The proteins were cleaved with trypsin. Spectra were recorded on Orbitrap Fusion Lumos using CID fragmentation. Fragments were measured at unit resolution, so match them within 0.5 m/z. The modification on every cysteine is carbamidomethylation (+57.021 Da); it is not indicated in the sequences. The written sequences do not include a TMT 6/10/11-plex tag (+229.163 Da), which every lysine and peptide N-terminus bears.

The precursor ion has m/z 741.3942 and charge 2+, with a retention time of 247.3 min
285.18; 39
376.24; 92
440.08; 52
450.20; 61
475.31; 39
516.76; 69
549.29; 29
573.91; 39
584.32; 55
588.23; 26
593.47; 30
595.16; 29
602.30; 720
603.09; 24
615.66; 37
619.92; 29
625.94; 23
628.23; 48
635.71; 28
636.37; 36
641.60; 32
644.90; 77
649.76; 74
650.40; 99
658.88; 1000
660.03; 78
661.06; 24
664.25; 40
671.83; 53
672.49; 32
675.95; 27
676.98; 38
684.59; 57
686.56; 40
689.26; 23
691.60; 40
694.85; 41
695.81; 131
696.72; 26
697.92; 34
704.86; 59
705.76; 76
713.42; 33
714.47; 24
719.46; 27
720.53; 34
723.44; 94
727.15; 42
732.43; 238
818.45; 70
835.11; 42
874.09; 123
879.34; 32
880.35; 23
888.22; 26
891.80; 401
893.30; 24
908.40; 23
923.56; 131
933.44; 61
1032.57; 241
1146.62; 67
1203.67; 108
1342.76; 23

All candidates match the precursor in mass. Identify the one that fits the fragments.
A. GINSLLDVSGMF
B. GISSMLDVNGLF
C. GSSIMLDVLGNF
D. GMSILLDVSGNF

B, peptide GISSMLDVNGLF.

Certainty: firm
Peak annotations: y4 450.20, y5 549.29, y6 664.25, prec-H2O^2 732.43, b6 818.45, y8 908.40, b7 933.44, b8 1032.57, b9 1146.62, b10 1203.67